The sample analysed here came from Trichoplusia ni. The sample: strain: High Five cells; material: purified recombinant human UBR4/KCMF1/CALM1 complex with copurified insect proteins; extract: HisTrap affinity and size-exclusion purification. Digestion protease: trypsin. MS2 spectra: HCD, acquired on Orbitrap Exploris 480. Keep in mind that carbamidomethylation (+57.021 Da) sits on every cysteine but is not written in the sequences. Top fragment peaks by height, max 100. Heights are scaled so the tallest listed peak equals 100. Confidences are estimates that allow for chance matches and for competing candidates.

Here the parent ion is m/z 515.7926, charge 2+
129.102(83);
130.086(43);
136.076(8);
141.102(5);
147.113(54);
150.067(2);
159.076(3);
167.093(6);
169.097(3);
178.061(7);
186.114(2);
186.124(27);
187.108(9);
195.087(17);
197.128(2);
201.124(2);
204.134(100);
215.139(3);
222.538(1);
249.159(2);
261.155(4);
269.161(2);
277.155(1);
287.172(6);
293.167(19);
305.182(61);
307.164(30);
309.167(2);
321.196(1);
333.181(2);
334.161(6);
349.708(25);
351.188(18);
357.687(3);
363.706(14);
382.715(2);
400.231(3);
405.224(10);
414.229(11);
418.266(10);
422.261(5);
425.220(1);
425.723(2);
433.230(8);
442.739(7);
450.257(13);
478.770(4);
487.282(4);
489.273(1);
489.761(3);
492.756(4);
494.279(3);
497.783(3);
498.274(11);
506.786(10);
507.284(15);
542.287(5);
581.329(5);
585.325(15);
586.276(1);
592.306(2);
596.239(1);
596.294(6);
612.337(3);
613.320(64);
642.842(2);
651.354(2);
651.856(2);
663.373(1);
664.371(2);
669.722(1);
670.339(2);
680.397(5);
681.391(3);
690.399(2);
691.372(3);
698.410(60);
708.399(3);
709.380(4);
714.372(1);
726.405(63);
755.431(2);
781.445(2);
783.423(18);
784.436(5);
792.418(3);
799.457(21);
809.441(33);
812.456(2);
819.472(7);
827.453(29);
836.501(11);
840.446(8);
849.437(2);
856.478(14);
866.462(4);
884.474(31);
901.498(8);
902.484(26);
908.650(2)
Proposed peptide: GHRVYITGK, 99%
Error: -1.3 ppm
Intensity explained: 82%
Cleavages seen: 8 of 8
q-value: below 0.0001
Taxon: Trichoplusia ni
Labelled peaks:
| m/z | ion |
|---|---|
| 147.113 | y(1) |
| 204.134 | y(2) |
| 305.182 | y(3) |
| 418.266 | y(4) |
| 581.329 | y(5) |
| 680.397 | y(6) |
| 836.501 | y(7) |
| 487.282 | y(8)^2 |
| 195.087 | b(2) |
| 351.188 | b(3) |
| 450.257 | b(4) |
| 613.320 | b(5) |
| 307.164 | b(5)^2 |
| 726.405 | b(6) |
| 363.706 | b(6)^2 |
| 827.453 | b(7) |
| 414.229 | b(7)^2 |
| 884.474 | b(8) |
| 442.739 | b(8)^2 |
| 129.102 | y(1)-H2O |
| 130.086 | y(1)-NH3 |
| 186.124 | y(2)-H2O |
| 187.108 | y(2)-NH3 |
| 287.172 | y(3)-H2O |
| 201.124 | y(4)-NH3^2 |
| 663.373 | y(6)-NH3 |
| 819.472 | y(7)-NH3 |
| 478.770 | y(8)-NH3^2 |
| 333.181 | b(3)-H2O |
| 334.161 | b(3)-NH3 |
| 433.230 | b(4)-NH3 |
| 596.294 | b(5)-NH3 |
| 708.399 | b(6)-H2O |
| 709.380 | b(6)-NH3 |
| 809.441 | b(7)-H2O |
| 405.224 | b(7)-H2O^2 |
| 866.462 | b(8)-H2O |
| 167.093 | a(2) |
| 422.261 | a(4) |
| 585.325 | a(5) |
| 698.410 | a(6) |
| 799.457 | a(7) |
| 856.478 | a(8) |
| 506.786 | precursor-H2O^2 |
| 507.284 | precursor-NH3^2 |
| 159.076 | int TG |
| 197.128 | int IT-H2O |
| 215.139 | int IT |
| 249.159 | int YI-CO |
| 277.155 | int YI |
| 136.076 | imm Y |